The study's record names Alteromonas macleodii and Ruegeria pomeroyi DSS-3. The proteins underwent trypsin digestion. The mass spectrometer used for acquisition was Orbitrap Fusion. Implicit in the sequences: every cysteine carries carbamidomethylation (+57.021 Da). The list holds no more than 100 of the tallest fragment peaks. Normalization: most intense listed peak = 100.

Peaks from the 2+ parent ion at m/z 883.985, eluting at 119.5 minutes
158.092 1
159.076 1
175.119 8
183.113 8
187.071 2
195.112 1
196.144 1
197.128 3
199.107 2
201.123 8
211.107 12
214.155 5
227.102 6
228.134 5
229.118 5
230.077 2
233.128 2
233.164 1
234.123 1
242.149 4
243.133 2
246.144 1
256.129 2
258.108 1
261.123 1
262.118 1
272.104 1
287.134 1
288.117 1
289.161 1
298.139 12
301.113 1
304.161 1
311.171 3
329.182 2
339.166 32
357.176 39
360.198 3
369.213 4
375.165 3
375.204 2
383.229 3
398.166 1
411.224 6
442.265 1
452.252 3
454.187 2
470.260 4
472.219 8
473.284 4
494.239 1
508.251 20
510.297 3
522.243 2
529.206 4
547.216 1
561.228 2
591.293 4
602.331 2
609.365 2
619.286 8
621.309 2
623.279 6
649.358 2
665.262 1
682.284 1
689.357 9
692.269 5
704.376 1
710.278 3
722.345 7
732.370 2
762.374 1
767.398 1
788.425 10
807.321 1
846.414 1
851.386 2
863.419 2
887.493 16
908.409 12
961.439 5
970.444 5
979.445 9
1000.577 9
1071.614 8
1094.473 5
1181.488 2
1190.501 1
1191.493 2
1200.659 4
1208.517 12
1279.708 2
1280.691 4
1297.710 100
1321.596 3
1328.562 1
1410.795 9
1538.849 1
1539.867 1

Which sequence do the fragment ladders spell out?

The neutral mass of the precursor (m/z 883.985, 2+) is 1765.955 Da.

Start at 19.018 (water plus a proton) and follow the y series from the C-terminus:
y1 175.119: +156.101 = R
y2 289.161: +114.042 = N
y3 360.198: +71.037 = A
y4 473.284: +113.086 = L/I
y5 602.331: +129.047 = E
y6 689.357: +87.026 = S
y7 788.425: +99.068 = V
y8 887.493: +99.068 = V
y9 1000.577: +113.084 = L/I
y10 1071.614: +71.037 = A
y11 1200.659: +129.045 = E
y12 1297.710: +97.051 = P
y13 1410.795: +113.085 = L/I
y14 1538.849: +128.054 = Q
Spacing between the final y ion and MH+: 228.11 = a gap that could be D + L/I, or E + V

b series, reading in from the N-terminus, initial value a proton (1.007):
b2 229.118: +228.111 = a gap that could be D + L/I, or E + V, or M + P
b3 357.176: +128.058 = Q
b4 470.260: +113.084 = L/I
b ion 767.398: +297.138 = a gap of unknown composition

Together the steps give [228.111]QLPEALVVSELANR, with each open stretch written as its mass. L stands for leucine or isoleucine, which have the same mass.

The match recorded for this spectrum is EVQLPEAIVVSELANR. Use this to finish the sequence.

Gap 228.111 -> EV (228.111)
Its calculated mass is 1765.957 Da, and the precursor gives 1765.955.

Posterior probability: 0.99
Fragment ions:
y(1)-NH3 158.092
y(1) 175.119
PE-CO internal 199.107
a(2) 201.123
b(2)-H2O 211.107
QL-CO internal 214.155
PE internal 227.102
VQ internal 228.134
b(2) 229.118
QL internal 242.149
EL internal 243.133
y(2) 289.161
PEA internal 298.139
a(3) 329.182
b(3)-H2O 339.166
b(3) 357.176
y(3) 360.198
LPEA internal 411.224
a(4) 442.265
b(4)-H2O 452.252
b(4) 470.260
y(4) 473.284
y(5) 602.331
y(12)^2 649.358
y(6) 689.357
b(7) 767.398
y(7) 788.425
y(8) 887.493
y(9) 1000.577
y(10) 1071.614
y(11) 1200.659
y(12)-H2O 1279.708
y(12)-NH3 1280.691
y(12) 1297.710
y(13) 1410.795
y(14) 1538.849
Probably mixed in: MGTEGAYPPYNFINDAGEVDGFER (3+, m/z 883.72): y(2) 304.161, y(4) 508.251, b(6) 547.216, y(5) 623.279, b(7) 710.278, y(6) 722.345, y(7) 851.386, y(8) 908.409, y(9) 979.445, y(10) 1094.473, b(11) 1181.488, y(11) 1208.517, y(12) 1321.596, b(12) 1328.562